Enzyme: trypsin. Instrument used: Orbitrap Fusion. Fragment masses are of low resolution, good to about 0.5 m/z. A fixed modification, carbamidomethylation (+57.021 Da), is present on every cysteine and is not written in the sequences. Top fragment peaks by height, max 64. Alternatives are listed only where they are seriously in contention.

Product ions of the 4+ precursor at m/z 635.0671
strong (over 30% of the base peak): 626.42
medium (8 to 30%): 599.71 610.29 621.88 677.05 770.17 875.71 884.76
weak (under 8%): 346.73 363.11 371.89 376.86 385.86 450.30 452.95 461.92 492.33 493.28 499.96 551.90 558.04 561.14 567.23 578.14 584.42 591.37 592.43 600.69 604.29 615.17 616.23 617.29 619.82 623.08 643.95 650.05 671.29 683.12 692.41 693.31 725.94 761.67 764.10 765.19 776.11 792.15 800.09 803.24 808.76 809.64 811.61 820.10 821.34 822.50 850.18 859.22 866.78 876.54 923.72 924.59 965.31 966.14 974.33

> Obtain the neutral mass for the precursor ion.
From (m/z − 1.00728) × 4 we get 2536.239 Da.

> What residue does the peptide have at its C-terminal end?
Lysine (K).

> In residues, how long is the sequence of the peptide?
Number of residues: 23.

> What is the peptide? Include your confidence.
IVDKNTVEVTKEDGSTETVETDK
ID confidence: 0.99

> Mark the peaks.
* 385.86 = b7^2+
* 461.92 = y8^2+
* 492.33 = y4
* 493.28 = y4 isotope
* 671.29 = b6
* 677.05 = b19-18^3+ or b19-17^3+
* 692.41 = y6
* 693.31 = y6 isotope
* 821.34 = y7
* 822.50 = y7 isotope
* 859.22 = b16^2+
* 875.71 = y16-18^2+
* 884.76 = y16^2+
* 923.72 = b17^2+

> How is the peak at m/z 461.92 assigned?
The peak at m/z 461.92 belongs to y8^2+, i.e. the last 8 residues (TETVETDK), charge 2+.

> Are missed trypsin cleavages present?
Cleavage was missed after K4 and K11, for a total of 2.

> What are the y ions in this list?
y4, y6, y7, y8 and y16.